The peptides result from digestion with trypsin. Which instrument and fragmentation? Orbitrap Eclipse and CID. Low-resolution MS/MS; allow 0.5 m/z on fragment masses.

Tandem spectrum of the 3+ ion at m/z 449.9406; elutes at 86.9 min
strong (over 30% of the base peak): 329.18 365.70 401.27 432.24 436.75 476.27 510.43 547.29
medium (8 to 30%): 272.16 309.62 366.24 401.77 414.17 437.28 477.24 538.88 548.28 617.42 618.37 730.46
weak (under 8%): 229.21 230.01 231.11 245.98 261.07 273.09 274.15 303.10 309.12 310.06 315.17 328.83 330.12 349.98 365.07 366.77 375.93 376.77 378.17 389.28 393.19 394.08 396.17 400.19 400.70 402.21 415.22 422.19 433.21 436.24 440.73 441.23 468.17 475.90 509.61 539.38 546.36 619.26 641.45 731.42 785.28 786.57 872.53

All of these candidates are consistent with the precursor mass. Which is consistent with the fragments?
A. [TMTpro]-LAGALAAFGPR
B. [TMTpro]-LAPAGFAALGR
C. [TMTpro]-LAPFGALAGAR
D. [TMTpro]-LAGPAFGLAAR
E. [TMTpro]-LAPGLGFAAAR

The answer is A.

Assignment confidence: 0.99
Peak assignments: 272.16 is y2 | 329.18 is y3 | 476.27 is y4 | 547.29 is y5 | 274.15 is y5^2 | 618.37 is y6 | 309.62 is y6^2 | 546.36 is b3 | 617.42 is b4 | 730.46 is b5 | 365.70 is b5^2 | 401.27 is b6^2 | 872.53 is b7 | 436.75 is b7^2 | 510.43 is b8^2 | 538.88 is b9^2 | 477.24 is y4+i | 548.28 is y5+i | 619.26 is y6+i